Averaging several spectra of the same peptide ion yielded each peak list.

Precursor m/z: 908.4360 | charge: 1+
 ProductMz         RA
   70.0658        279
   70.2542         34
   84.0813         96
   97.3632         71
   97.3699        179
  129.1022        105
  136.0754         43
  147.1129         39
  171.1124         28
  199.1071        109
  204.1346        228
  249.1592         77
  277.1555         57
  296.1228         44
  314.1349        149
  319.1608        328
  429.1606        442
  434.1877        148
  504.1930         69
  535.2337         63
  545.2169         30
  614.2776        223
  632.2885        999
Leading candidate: YLPTDN(deam)GK
Probability: 99%
Modifications: deamidation on N6 | Calculated mass: 907.4287 Da | Backbone bonds with an ion: 6 of 7 | From protein: Protein/nucleic acid deglycase 1 (hchA, P31658) | Location: 60-67 | Organism: Escherichia coli
What each peak is: {"70.0658": "imm P", "84.0813": "imm K-17", "129.1022": "y1-18", "136.0754": "imm Y", "147.1129": "y1", "171.1124": "int PT-28", "199.1071": "int PT", "204.1346": "y2", "249.1592": "a2", "277.1555": "b2", "296.1228": "int PTD-18", "314.1349": "int PTD", "319.1608": "y3", "429.1606": "int PTDN(deam)", "434.1877": "y4", "535.2337": "y5", "614.2776": "y6-18", "632.2885": "y6"}

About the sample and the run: Taxonomy: Escherichia coli. The technique used to fragment the peptides was HCD.